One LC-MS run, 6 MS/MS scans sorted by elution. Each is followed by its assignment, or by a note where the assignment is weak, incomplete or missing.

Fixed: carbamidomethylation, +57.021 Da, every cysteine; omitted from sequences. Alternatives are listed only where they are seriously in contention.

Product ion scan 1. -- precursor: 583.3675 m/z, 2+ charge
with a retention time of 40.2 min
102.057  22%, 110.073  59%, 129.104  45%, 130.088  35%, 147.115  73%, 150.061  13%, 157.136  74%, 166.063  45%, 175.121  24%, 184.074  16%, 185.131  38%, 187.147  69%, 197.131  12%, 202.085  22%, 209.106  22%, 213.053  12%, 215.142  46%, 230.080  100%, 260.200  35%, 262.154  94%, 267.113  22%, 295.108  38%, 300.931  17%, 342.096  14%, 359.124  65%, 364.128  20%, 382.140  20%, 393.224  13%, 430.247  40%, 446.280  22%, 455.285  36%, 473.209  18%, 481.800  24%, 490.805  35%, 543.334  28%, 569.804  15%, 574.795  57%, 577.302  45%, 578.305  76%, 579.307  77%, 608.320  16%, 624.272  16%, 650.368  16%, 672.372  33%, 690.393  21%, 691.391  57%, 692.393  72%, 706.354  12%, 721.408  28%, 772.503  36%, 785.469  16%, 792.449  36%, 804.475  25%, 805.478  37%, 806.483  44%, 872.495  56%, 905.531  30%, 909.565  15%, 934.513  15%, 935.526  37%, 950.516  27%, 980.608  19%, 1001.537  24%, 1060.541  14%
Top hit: AIAHTNIALIK picked at isotope +1
Confidence: very high, 99%
Modified residues: none
Molecular formula: C53H93N15O14
Calculated monoisotopic mass: 1163.7026 Da
Residues whose order the peaks leave open: A1-I2, T5-N6
Interpreted peaks: {"imm H": 110.073, "y1-H2O": 129.104, "y1-NH3": 130.088, "y1": 147.115, "a2": 157.136, "b2": 185.131, "y2": 260.200, "b4": 393.224, "y8-H2O 2+": 446.280, "y8 2+": 455.285, "y9-H2O 2+": 481.800, "y9 2+": 490.805, "b6": 608.320, "b7": 721.408, "y7": 772.503, "b8": 792.449, "b9": 905.531, "y8": 909.565, "y9": 980.608}

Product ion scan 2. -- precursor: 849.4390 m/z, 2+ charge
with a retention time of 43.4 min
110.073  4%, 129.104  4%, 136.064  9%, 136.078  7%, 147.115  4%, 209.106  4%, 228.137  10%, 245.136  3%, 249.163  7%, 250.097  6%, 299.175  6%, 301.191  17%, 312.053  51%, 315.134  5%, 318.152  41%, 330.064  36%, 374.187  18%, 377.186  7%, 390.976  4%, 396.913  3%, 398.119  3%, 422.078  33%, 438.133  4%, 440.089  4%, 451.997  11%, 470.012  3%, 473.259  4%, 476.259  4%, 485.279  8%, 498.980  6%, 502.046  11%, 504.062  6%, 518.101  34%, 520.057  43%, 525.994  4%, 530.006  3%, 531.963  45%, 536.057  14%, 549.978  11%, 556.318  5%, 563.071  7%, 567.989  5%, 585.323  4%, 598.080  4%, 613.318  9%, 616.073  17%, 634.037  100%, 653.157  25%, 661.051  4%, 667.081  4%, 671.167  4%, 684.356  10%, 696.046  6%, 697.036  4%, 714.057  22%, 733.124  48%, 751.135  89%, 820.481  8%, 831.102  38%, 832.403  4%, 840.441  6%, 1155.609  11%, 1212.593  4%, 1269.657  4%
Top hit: INAENPAFHFAPSPGK picked at isotope +1
Confidence: moderate, 65%
Alternatives: anything else - very low, 35%
Interpreted peaks: {"imm H": 110.073, "y1-H2O": 129.104, "y1": 147.115, "b2": 228.137, "b3": 299.175, "y3": 301.191, "y5": 485.279, "y6": 556.318, "y8": 840.441, "y11": 1155.609, "b11": 1212.593, "y12": 1269.657}

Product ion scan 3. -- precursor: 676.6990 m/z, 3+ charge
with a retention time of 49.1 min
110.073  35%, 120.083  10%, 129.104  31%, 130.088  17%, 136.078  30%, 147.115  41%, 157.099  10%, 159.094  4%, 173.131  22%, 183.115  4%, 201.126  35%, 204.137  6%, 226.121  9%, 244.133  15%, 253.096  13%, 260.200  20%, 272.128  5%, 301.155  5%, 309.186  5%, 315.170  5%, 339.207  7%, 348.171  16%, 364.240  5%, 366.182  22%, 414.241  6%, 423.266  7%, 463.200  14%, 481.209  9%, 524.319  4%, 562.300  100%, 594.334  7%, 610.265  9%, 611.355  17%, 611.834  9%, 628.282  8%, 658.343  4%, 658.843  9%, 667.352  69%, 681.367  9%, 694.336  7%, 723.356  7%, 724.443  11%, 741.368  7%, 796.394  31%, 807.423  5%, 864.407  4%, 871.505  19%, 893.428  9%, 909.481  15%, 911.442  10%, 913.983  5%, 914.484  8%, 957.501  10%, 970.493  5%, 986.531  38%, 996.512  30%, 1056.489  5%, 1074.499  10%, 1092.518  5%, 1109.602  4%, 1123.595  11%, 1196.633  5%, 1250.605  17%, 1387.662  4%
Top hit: ISNVLIHPSDVYEQVEGK picked at isotope +1
Confidence: high, 90%
Modified residues: none
Molecular formula: C90H143N23O30
Calculated monoisotopic mass: 2026.0371 Da
Residues whose order the peaks leave open: P8-E16
Interpreted peaks: {"imm H": 110.073, "y1-H2O": 129.104, "y1-NH3": 130.088, "imm Y": 136.078, "y1": 147.115, "a2": 173.131, "b2-H2O": 183.115, "b2": 201.126, "y2": 204.137, "internal SNV": 301.155, "b3": 315.170, "internal LIH": 364.240, "b4": 414.241, "y12 2+": 694.336, "y14 2+": 807.423, "y16 2+": 913.983, "y16 2+ 13C": 914.484, "y17 2+": 957.501, "y11": 1250.605, "y12": 1387.662}

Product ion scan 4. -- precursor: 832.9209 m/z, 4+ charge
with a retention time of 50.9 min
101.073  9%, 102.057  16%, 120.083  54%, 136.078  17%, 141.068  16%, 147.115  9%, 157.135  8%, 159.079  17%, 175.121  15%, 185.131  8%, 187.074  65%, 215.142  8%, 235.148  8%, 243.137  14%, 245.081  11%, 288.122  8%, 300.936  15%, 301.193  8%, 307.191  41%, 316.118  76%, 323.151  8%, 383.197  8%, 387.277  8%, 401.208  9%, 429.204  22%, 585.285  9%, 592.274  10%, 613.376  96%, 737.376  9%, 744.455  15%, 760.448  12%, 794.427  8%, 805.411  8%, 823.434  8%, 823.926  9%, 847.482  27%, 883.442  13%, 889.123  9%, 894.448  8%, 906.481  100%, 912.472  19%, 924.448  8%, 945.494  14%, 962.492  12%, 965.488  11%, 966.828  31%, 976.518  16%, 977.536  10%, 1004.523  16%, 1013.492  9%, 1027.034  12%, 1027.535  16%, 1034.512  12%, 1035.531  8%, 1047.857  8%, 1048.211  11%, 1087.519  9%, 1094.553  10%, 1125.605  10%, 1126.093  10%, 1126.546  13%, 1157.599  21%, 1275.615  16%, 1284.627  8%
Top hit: ADELYANHVGGM(+15.99)LQPPRQEEVESFPELVR picked at isotope +2
Confidence: very high, 98%
Modified residues: oxidation on M12
Molecular formula: C145H224N40O48S
Calculated monoisotopic mass: 3325.6037 Da
Residues whose order the peaks leave open: A1-D2, A6-V9, G10-Q14, P15-E20, P25-E26, L27-V28
Interpreted peaks: {"imm Q": 101.073, "imm E": 102.057, "imm F": 120.083, "imm Y": 136.078, "a2": 159.079, "y1": 175.121, "b2": 187.074, "internal EL-CO": 215.142, "internal EL": 243.137, "internal DE": 245.081, "a3": 288.122, "y5 2+": 307.191, "b3": 316.118, "internal ANH": 323.151, "y3": 387.277, "a4": 401.208, "b4": 429.204, "b5": 592.274, "y5": 613.376, "y6": 760.448, "y7": 847.482, "y15 2+": 906.481, "y24 3+": 912.472, "b17-H2O 2+": 924.448, "y25 3+": 966.828, "y8": 976.518, "y26 3+": 1004.523, "b9": 1013.492, "b20 2+": 1126.546, "y20 2+": 1157.599, "b23-NH3 2+": 1275.615}

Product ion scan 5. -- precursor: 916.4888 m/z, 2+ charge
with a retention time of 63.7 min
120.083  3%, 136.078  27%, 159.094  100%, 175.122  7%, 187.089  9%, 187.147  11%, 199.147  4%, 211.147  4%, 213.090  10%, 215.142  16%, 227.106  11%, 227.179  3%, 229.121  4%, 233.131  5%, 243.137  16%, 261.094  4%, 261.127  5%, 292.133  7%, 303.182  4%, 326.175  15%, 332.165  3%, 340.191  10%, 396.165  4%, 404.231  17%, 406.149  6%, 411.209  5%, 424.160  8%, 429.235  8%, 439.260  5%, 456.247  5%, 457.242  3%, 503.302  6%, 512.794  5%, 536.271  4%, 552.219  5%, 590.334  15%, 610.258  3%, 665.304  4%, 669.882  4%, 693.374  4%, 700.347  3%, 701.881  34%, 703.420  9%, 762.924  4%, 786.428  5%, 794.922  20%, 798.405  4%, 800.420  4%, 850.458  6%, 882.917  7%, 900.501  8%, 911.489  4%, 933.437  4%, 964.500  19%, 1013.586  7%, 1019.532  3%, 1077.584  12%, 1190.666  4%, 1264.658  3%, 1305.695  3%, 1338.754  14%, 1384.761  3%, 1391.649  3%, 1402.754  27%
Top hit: ELWPDLLNM(+15.99)LSVTQR picked at isotope +1
Confidence: very high, 99%
Modified residues: oxidation on M9
Molecular formula: C81H131N21O25S
Calculated monoisotopic mass: 1829.9346 Da
Residues whose order the peaks leave open: E1-L2
Interpreted peaks: {"imm W": 159.094, "y1": 175.122, "internal PD": 213.090, "a2": 215.142, "internal LL": 227.179, "internal DL": 229.121, "b2": 243.137, "y2": 303.182, "internal PDL": 326.175, "y3": 404.231, "b3-H2O": 411.209, "internal PDLL": 439.260, "y4": 503.302, "y5": 590.334, "y12-CH4SO 2+": 669.882, "y12-NH3 2+": 693.374, "internal PDLLNM(+15.99)": 700.347, "y12 2+": 701.881, "y6": 703.420, "y13-CH4SO 2+": 762.924, "y13 2+": 794.922, "y7": 850.458, "y8-CH4SO": 900.501, "y8": 964.500, "y9-CH4SO": 1013.586, "y9": 1077.584, "y10": 1190.666, "y11": 1305.695, "y12-CH4SO": 1338.754, "y12": 1402.754}

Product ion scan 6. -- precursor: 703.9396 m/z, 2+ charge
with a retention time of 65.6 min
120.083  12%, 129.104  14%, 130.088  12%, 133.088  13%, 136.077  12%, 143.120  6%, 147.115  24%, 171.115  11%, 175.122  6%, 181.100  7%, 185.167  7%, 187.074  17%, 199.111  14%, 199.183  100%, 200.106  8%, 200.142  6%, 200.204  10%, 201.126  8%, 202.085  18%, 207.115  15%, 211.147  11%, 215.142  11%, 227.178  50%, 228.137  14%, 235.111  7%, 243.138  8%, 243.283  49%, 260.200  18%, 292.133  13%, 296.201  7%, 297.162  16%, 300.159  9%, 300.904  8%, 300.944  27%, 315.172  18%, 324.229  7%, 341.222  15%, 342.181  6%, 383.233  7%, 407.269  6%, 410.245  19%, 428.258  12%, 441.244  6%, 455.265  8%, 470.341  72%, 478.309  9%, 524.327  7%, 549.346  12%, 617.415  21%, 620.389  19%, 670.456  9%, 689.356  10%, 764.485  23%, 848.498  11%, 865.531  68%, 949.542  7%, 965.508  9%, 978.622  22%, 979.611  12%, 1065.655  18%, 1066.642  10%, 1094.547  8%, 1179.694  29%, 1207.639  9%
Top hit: LLNSLTFFPIIK picked at isotope +1
Confidence: very high, 99%
Modified residues: none
Molecular formula: C70H112N14O16
Calculated monoisotopic mass: 1404.8381 Da
Residues whose order the peaks leave open: P9-I10
Interpreted peaks: {"imm F": 120.083, "y1-H2O": 129.104, "y1-NH3": 130.088, "y1": 147.115, "a2": 199.183, "internal LN-CO": 200.142, "internal SL": 201.126, "internal NS": 202.085, "internal PI": 211.147, "internal LT": 215.142, "b2": 227.178, "internal LN": 228.137, "y2": 260.200, "internal LNS-H2O": 297.162, "internal LNS": 315.172, "b3": 341.222, "b4-H2O": 410.245, "b4": 428.258, "y4": 470.341, "y9-H2O 2+": 524.327, "y5": 617.415, "y6": 764.485, "y7-NH3": 848.498, "y7": 865.531, "y8": 978.622, "y9": 1065.655, "y10": 1179.694}

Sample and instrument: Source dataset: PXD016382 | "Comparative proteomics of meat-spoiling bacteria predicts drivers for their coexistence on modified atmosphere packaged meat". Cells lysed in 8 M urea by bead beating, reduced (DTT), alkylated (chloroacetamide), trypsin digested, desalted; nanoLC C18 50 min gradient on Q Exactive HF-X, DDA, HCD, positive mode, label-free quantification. Digestion of the proteins employed trypsin. Spectra from Q Exactive HF-X, fragmentation method HCD.